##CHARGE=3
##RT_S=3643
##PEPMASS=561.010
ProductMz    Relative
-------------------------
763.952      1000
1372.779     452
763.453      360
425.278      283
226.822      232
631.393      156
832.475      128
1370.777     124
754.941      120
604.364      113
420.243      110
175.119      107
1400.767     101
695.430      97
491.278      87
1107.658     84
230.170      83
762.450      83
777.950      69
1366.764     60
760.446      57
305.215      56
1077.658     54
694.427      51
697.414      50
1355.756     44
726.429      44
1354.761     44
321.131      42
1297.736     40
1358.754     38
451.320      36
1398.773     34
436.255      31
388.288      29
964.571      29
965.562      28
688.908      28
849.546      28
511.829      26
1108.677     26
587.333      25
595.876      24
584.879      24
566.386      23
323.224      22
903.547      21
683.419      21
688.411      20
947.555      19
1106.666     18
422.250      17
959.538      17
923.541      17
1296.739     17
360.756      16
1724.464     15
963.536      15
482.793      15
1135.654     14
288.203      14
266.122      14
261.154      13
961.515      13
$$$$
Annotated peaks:
- y1, 175.119
- y2, 288.203
- y3^2, 360.756
- y4, 849.546
- y4^2, 425.278
- y5, 964.571
- y5^2, 482.793
- y6, 1077.658
- y7^2, 595.876
- y8^2, 631.393
- b1, 420.243
- b2, 491.278
- b3, 604.364
- b5, 832.475
- b6, 961.515
- b7^2, 697.414
- y5-17, 947.555
- b7-18^2, 688.411
- intact tag, 305.215
- b7-18^2 iso1, 688.908
Proposed sequence: [TMTpro]-DAILDEK[TMTpro]IR
Assignment confidence: near certain
Theoretical neutral mass: 1680.0067 Da | Explained intensity: 27% | Bond coverage: 8 of 8 | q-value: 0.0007

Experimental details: Digestion protease: trypsin. Measurements were performed with Orbitrap Fusion Lumos as the instrument.